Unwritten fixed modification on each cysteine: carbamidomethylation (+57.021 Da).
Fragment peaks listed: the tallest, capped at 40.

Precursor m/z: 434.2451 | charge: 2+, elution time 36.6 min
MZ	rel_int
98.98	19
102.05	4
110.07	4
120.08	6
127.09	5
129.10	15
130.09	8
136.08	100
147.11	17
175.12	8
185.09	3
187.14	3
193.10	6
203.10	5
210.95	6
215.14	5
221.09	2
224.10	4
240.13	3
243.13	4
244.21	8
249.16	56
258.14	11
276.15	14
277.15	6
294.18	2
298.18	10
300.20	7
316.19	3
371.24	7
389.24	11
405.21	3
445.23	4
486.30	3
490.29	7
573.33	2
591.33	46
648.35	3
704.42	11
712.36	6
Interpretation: YITTIEK
Confidence: 0.99
Formula: C40H66N8O13
Calculated monoisotopic mass: 866.4749 Da
Precursor mass error: +0.8 ppm
Intensity explained: 77%
Cleavages seen: 6 of 6
Protein's organism: Entamoeba histolytica
Measured neutral mass: 866.476 Da
Residues whose order the peaks leave open: none
Marked peaks: 147.11 = y1; 276.15 = y2; 389.24 = y3; 490.29 = y4; 591.33 = y5; 704.42 = y6; 277.15 = b2; 129.10 = y1-H2O; 130.09 = y1-NH3; 258.14 = y2-H2O; 573.33 = y5-H2O; 249.16 = a2; 185.09 = internal TT-H2O; 187.14 = internal IT-CO; 203.10 = internal TT; 215.14 = internal IT; 243.13 = internal IE; 298.18 = internal ITT-H2O; 316.19 = internal ITT; 445.23 = internal TTIE; 102.05 = E immonium; 136.08 = Y immonium

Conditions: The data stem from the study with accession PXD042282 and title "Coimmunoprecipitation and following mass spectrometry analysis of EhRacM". The sample was obtained from Entamoeba histolytica HM-1:IMSS. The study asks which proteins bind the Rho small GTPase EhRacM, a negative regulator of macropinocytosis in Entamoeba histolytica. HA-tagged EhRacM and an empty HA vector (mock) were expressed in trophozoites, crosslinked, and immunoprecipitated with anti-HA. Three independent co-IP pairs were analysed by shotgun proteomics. The digestion used trypsin. Which instrument? Orbitrap Fusion Lumos.